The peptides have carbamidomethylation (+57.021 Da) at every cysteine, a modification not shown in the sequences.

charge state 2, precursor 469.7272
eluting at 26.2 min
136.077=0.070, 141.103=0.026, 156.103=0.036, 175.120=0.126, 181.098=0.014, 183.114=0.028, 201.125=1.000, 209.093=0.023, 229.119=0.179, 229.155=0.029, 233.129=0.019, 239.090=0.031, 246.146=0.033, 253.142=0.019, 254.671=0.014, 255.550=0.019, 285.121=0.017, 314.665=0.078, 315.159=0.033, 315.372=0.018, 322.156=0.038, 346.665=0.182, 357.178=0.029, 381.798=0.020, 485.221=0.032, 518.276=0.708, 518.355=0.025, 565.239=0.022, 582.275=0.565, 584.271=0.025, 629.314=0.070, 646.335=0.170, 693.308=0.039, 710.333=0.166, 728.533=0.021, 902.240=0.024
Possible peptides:
- DIQPYM(+15.99)R (confidence 98%)
Mods: oxidation on M6
Elemental formula: C40H63N11O13S
Theoretical neutral mass: 937.4328 Da
Intensity explained: 79%
Precursor neutral mass: 937.440 Da
Peak labels: 175.120 is y1, 322.156 is y2, 485.221 is y3, 582.275 is y4, 710.333 is y5, 229.119 is b2, 357.178 is b3, 518.276 is y4-CH4SO, 646.335 is y5-CH4SO, 693.308 is y5-NH3, 201.125 is a2, 136.077 is Y immonium

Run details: Sample source (organism): Homo sapiens. Proteolytic enzyme: trypsin. Fragmented using HCD.